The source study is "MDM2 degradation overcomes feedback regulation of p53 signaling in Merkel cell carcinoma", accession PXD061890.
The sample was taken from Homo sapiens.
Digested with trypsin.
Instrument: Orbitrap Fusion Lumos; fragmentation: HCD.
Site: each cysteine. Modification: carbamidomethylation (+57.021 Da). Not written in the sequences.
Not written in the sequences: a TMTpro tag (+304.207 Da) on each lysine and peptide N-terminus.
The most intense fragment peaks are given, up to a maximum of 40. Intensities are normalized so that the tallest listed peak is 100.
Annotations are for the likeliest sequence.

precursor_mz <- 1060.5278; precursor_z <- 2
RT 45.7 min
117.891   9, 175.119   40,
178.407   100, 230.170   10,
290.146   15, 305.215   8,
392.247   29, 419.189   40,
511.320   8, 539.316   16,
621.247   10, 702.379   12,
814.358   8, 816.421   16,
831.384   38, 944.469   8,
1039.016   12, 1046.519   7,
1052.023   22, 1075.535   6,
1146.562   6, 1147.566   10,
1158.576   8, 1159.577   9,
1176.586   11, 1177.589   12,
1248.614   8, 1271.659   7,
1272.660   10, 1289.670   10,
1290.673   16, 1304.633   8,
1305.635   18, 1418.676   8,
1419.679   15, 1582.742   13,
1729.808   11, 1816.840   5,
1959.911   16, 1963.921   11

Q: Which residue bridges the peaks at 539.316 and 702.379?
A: Observed 163.063, residue mass 163.063, matched to tyrosine (Y).

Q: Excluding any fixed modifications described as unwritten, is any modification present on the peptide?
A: None.

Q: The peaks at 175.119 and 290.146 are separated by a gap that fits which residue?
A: That is a gap of 115.027, so it matches aspartate (D) (residue mass 115.027).

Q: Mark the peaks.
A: y1 +R 175.119, y2 +D 290.146, y3 +E 419.189, y5 +SD 621.247, y7 +PI 831.384, y8 +L 944.469, y10 +TT 1146.562, y12 +GT 1304.633, y13 +N 1418.676, b1 +S 392.247, b2 +F 539.316, b3 +Y 702.379, b4 +N 816.421, b7 +GTT 1075.535, b8 +T 1176.586, b9 +L 1289.670, y7-NH3 814.358, b8-H2O 1158.576, b9-H2O 1271.659, a2 511.320, precursor-NH3(2+) 1052.023, cleaved tag 305.215, b8-H2O M+1 1159.577, b8 M+1 1177.589, b9-H2O M+1 1272.660

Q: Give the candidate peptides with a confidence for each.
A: SFYNGTTTLPISDEDR (very high)

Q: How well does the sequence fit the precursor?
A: Error +0.8 ppm vs. calculated m/z 1060.5270.

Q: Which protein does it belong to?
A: GMP synthase [glutamine-hydrolyzing] (GMPS, P49915), residues 302 to 317.

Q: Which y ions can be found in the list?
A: y1, y2, y3, y5, y7, y8, y10, y12 and y13.

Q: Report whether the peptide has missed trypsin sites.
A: Zero.